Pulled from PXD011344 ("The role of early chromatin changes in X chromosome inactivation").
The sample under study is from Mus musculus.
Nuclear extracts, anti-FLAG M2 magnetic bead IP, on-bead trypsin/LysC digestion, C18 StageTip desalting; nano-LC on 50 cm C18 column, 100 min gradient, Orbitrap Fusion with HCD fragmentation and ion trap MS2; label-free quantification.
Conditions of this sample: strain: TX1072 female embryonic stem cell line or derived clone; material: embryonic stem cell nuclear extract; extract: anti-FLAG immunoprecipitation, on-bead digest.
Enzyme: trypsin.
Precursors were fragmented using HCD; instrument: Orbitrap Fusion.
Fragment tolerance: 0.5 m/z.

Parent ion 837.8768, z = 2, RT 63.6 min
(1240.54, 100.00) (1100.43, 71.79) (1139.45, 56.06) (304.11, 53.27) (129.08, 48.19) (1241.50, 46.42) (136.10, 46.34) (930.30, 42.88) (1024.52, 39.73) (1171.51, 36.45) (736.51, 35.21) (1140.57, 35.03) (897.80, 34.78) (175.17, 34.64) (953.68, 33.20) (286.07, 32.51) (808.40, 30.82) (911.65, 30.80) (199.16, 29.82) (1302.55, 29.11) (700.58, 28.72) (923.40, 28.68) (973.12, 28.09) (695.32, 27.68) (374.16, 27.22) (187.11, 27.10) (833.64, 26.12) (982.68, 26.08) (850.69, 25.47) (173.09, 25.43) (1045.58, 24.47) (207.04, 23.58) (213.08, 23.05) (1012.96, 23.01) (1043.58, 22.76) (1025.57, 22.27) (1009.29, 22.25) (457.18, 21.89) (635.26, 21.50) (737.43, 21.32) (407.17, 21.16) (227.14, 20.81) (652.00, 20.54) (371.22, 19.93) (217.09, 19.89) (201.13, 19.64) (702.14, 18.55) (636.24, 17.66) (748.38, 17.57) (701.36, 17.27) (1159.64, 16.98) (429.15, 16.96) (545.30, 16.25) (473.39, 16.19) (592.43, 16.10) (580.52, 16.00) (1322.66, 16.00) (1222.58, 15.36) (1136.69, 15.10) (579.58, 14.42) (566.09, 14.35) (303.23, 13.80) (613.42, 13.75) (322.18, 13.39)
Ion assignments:
175.17  y1
207.04  a2
217.09  b2-H2O
304.11  b3-H2O
322.18  b3
407.17  y3
592.43  y5
695.32  y6
808.40  y7
923.40  y8
1024.52  y9
1025.57  y9 13C
1139.45  y10
1140.57  y10 13C
1222.58  y11-H2O
1240.54  y11
1241.50  y11 13C
Peptide call: FSSITDTDICNAMTR [99%]
Mods: none | Elemental formula: C68H111N19O26S2 | Backbone bonds with an ion: 10 of 14 | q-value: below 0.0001 | Taxon: Mus musculus | Neutral mass: 1673.739 Da | Stretches of unproven order: F1-S3, N11-A12, M13-T14